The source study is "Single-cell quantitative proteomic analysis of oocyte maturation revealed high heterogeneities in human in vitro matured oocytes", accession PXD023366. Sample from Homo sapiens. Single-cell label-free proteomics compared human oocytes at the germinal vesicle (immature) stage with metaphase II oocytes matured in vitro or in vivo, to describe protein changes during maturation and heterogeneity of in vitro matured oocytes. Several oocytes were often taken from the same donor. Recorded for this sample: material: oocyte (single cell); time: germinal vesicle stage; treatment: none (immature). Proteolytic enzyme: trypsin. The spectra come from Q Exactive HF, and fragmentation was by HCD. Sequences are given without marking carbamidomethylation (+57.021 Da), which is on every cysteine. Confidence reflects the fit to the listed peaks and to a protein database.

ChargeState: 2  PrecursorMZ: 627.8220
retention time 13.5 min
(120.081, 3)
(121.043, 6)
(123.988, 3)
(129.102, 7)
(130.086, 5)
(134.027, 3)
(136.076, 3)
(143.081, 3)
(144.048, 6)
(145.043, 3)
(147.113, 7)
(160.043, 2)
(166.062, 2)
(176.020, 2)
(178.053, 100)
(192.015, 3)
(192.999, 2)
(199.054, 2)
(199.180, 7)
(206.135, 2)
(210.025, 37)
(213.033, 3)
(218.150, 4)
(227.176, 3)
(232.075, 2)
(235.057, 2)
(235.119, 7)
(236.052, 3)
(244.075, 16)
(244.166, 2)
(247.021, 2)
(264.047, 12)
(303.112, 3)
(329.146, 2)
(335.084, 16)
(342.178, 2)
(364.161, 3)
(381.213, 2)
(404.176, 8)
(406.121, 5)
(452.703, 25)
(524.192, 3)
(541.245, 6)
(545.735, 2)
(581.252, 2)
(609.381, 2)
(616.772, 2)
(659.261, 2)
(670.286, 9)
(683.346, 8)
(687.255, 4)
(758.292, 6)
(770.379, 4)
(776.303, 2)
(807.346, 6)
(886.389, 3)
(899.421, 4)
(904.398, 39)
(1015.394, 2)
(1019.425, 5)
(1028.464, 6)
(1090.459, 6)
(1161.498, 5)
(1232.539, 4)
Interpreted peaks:
- 199.180: a2
- 227.176: b2
- 342.178: y6 2+
- 683.346: y6
- 770.379: y7
- 899.421: y8
- 1028.464: y9
Best hit: LLEESPGEQPR 40%